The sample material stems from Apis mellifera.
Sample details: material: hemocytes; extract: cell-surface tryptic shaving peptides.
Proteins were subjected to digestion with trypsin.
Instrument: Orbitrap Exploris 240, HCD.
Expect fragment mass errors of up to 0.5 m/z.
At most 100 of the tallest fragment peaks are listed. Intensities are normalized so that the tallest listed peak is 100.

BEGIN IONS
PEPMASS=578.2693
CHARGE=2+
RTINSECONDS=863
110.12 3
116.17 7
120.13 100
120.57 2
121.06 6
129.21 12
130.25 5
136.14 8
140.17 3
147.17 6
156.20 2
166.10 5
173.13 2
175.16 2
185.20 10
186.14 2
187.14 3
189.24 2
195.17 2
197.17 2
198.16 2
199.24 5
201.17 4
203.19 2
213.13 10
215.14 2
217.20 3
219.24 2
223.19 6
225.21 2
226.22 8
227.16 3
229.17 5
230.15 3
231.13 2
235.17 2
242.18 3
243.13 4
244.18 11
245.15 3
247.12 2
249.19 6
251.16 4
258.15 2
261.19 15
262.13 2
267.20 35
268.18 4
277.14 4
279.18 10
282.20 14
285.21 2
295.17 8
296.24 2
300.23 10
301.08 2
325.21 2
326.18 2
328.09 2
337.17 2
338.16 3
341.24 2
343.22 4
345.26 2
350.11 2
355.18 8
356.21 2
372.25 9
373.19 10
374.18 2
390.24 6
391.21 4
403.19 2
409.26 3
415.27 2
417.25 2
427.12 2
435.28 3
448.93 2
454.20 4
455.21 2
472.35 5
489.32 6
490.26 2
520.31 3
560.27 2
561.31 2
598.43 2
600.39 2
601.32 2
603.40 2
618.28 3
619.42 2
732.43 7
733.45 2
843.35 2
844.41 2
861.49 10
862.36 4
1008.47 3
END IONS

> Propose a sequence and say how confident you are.
FFENEVENK
Estimated confidence: firm, 99%

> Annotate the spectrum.
y1-H2O = 129.21, y1 = 147.17, y2-NH3 = 244.18, y2 = 261.19, a2 = 267.20, b2-H2O = 277.14, b2 = 295.17, y3-H2O = 372.25, y3-NH3 = 373.19, y3-NH3 isotope = 374.18, y3 = 390.24, y4-NH3 = 472.35, y4 = 489.32, y4 isotope = 490.26, b4-H2O = 520.31, y5-NH3 = 601.32, y5 = 618.28, y6 = 732.43, y6 isotope = 733.45, y7-NH3 = 844.41, y7 = 861.49, y7 isotope = 862.36, y8 = 1008.47

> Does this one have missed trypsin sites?
The peptide contains none.

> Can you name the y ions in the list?
y1, y2, y3, y4, y5, y6, y7 and y8.